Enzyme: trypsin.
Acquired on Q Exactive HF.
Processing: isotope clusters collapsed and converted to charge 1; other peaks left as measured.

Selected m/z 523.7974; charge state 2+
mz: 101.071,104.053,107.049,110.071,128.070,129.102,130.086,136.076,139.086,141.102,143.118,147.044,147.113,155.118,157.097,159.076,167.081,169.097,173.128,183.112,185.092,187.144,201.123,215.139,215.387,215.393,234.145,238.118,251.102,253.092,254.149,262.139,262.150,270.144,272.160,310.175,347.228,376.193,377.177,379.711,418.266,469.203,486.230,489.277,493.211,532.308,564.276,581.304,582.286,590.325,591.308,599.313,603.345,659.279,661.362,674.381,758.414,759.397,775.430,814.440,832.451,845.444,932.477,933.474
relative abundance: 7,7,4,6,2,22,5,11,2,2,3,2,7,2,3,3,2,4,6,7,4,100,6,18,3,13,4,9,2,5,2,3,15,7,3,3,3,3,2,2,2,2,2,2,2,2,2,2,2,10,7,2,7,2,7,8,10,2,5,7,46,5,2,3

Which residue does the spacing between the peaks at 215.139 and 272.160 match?
Gap of 57.021 observed, consistent with residue mass 57.021 for glycine (G).

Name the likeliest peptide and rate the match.
TLGTAANAISK
Match confidence: secure, 99%

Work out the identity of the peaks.
y1 +K = 147.113 | y2 +S = 234.145 | y3 +I = 347.228 | y4 +A = 418.266 | y5 +N = 532.308 | y6 +A = 603.345 | y7 +A = 674.381 | y8 +T = 775.430 | y9 +G = 832.451 | b2 +TL = 215.139 | b3 +G = 272.160 | y1-H2O = 129.102 | y1-NH3 = 130.086 | y9-H2O = 814.440 | b3-H2O = 254.149 | a2 = 187.144 | int(GT) = 159.076 | int(IS-CO) = 173.128 | int(IS-H2O) = 183.112 | int(IS) = 201.123

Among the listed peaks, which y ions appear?
y1, y2, y3, y4, y5, y6, y7, y8 and y9.

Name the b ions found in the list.
b2 and b3.